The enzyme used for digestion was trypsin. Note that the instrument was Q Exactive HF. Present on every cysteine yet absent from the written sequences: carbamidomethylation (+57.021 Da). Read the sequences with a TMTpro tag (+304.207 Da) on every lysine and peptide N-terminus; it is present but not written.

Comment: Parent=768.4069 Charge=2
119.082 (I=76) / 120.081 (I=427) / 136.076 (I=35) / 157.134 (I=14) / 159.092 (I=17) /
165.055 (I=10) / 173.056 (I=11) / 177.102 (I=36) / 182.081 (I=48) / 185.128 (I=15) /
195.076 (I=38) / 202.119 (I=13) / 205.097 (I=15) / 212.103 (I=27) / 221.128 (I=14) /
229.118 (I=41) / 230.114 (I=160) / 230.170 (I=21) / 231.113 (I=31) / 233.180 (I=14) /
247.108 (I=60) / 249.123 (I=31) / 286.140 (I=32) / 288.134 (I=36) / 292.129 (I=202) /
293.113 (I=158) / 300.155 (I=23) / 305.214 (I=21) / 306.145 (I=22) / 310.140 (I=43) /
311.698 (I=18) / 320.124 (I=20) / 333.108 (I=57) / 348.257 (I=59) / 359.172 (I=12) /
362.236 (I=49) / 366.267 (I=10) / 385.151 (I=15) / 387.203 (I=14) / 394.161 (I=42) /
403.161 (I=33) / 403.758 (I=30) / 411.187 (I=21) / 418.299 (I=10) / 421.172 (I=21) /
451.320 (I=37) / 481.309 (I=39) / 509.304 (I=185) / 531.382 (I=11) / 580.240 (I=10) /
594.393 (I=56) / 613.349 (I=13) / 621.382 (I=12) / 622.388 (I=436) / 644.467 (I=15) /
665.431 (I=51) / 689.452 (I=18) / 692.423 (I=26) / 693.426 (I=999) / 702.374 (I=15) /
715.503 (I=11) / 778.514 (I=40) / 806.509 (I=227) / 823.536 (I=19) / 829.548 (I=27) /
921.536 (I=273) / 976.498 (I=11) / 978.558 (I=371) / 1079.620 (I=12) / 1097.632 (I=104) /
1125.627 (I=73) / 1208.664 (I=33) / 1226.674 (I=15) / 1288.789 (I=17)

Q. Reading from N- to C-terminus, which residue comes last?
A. Tyrosine, Y.

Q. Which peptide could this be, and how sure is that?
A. GFLAIDGFTQY
Reliability: 99%

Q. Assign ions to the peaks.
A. 182.081 [y1 +Y]; 310.140 [y2 +Q]; 411.187 [y3 +T]; 362.236 [b1 +G]; 509.304 [b2 +F]; 622.388 [b3 +L]; 693.426 [b4 +A]; 806.509 [b5 +I]; 921.536 [b6 +D]; 978.558 [b7 +G]; 1125.627 [b8 +F]; 1226.674 [b9 +T]; 292.129 [y2-18]; 293.113 [y2-17]; 394.161 [y3-17]; 1208.664 [b9-18]; 481.309 [a2]; 594.393 [a3]; 665.431 [a4]; 778.514 [a5]; 1097.632 [a8]; 157.134 [LA-28 internal]; 173.056 [DG internal]; 177.102 [GF-28 internal]; 185.128 [LA internal]; 202.119 [TQ-28 internal]; 205.097 [GF internal]; 212.103 [TQ-18 internal]; 221.128 [FT-28 internal]; 229.118 [ID internal]; 230.114 [TQ internal]; 231.113 [FT-18 internal]; 249.123 [FT internal]; 286.140 [IDG internal]; 288.134 [GFT-18 internal]; 300.155 [AID internal]; 306.145 [GFT internal]; 320.124 [DGF internal]; 421.172 [DGFT internal]; 120.081 [immonium F]; 136.076 [immonium Y]; 305.214 [whole tag]

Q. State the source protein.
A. Inactive phospholipase C-like protein 1 (Plcl1, Q62688), residues 371 to 381.